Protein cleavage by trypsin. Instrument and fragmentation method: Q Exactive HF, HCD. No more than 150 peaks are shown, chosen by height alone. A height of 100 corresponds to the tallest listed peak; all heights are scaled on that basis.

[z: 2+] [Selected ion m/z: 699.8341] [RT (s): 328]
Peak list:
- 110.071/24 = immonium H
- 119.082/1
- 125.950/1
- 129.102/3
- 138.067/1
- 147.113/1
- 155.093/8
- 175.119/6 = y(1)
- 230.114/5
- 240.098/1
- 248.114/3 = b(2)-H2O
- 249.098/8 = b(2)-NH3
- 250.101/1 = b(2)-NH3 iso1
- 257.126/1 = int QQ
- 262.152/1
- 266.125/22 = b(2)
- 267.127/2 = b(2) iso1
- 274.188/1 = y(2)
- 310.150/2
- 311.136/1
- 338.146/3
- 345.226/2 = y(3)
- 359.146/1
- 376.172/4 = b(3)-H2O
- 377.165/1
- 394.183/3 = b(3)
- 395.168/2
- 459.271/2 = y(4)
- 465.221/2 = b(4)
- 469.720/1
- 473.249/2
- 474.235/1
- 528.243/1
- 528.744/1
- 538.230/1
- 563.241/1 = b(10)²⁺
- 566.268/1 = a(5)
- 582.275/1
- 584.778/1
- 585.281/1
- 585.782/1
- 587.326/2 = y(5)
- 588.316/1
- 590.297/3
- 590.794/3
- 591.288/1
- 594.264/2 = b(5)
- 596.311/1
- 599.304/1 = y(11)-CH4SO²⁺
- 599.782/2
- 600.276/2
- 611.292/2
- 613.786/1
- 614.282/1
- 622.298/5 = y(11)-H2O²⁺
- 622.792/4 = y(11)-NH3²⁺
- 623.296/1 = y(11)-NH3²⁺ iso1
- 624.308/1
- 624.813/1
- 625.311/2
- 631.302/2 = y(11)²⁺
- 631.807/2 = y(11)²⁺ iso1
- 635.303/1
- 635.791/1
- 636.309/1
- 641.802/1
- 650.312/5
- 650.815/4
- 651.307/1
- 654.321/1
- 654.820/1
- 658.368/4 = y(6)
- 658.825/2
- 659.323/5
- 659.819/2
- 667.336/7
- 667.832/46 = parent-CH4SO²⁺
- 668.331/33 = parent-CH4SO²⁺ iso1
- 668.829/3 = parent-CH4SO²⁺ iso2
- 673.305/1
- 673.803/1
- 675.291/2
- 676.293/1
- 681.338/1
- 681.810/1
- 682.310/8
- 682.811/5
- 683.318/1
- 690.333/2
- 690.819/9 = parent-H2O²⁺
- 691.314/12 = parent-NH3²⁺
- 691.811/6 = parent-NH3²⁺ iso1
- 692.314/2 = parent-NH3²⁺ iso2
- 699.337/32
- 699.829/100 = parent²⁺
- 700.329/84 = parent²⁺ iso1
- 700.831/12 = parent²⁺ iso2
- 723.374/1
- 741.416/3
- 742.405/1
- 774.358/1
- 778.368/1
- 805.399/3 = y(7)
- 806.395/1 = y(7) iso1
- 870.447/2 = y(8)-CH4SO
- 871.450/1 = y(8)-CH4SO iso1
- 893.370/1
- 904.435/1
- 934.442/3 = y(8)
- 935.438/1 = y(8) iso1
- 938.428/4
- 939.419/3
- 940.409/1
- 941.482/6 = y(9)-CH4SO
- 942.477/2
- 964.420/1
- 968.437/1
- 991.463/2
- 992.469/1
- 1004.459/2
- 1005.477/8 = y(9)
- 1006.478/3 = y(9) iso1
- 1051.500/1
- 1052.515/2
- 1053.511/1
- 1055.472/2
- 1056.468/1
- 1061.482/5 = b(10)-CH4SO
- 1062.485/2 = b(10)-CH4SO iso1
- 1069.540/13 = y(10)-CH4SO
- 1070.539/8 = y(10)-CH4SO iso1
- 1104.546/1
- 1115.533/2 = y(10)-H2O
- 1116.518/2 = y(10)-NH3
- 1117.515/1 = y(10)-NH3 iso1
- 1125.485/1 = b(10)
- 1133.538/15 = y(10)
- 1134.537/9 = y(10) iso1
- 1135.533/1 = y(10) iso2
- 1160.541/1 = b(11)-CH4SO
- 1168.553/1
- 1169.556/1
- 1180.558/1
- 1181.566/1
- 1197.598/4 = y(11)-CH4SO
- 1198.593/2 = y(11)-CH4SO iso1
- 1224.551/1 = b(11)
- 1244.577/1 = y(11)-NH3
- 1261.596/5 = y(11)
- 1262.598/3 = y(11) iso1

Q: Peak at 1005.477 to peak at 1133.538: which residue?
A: Difference 128.061, in line with glutamine (Q) (residue mass 128.059).

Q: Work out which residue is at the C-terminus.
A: Arginine, i.e. R.

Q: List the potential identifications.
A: HQQAEM(ox)AQNAVR - 0.99

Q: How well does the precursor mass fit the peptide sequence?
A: Against the calculated m/z of 699.8308, the error is +4.8 ppm.

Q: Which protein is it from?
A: Junction plakoglobin a (jupa, A0A8D3C927), residues 473 to 484; number of other genes with the same peptide: 1.